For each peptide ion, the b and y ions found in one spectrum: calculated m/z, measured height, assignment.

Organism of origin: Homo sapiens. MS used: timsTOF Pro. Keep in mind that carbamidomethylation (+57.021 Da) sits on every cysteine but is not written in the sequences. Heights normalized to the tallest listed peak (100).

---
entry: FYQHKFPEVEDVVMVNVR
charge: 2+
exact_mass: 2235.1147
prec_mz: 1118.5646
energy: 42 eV
mass: [487.299,704.352,717.408,851.420,1532.778]
h: [90,53,100,51,71]
assignment: ["y4","b5","y6","b6","y13"]

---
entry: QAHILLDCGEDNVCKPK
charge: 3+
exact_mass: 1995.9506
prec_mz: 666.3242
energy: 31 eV
mass: [337.162,372.261,373.205,396.224,430.718,450.246,504.750,523.750,532.291,563.330,603.766,626.785,631.360,661.279,676.414,683.806,717.821,745.403,774.363,791.441,860.429,899.435,951.472,989.472,1008.493,1046.494,1137.536,1206.524,1252.563,1321.551,1366.606,1465.674]
h: [53,62,73,49,100,90,53,69,59,26,67,23,25,51,24,82,41,56,63,25,49,52,22,60,24,10,11,27,11,30,45,28]
assignment: ["b3","y3","y6^2","b7^2","y7^2","b4","b9^2","y9^2","y4","b5","y10^2","b11^2","y5","y11^2","b6","b12^2","y12^2","y6","y13^2","b7","y7","y15^2","b8","y8","b9","y9","b10","y10","b11","y11","b12","b13"]

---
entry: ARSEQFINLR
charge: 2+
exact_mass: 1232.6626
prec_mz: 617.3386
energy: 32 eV
mass: [288.203,444.220,572.279,719.347,790.457,832.431,919.500,946.474,1006.532]
h: [78,33,72,15,65,67,87,80,100]
assignment: ["y2","b4","b5","b6","y6","b7","y7","b8","y8"]

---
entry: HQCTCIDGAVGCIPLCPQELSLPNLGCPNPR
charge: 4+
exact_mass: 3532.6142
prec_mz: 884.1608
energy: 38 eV
mass: [483.267,486.687,512.753,522.205,571.740,600.250,700.320,800.318,813.404,1024.499,1031.514,1043.403,1137.583,1224.615,1359.524,1466.742]
h: [36,100,69,68,60,73,28,44,11,26,47,44,54,64,26,54]
assignment: ["y4","b8^2","y9^2","b9^2","b10^2","b11^2","y6","b6","y7","y9","y18^2","b9","y10","y11","b12","y13"]

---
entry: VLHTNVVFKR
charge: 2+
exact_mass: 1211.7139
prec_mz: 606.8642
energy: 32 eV
mass: [175.119,350.219,450.282,451.266,549.351,565.309,648.419,664.378,762.462,863.510,1000.569,1113.653]
h: [100,33,12,38,58,55,49,12,34,54,68,75]
assignment: ["y1","b3","y3","b4","y4","b5","y5","b6","y6","y7","y8","y9"]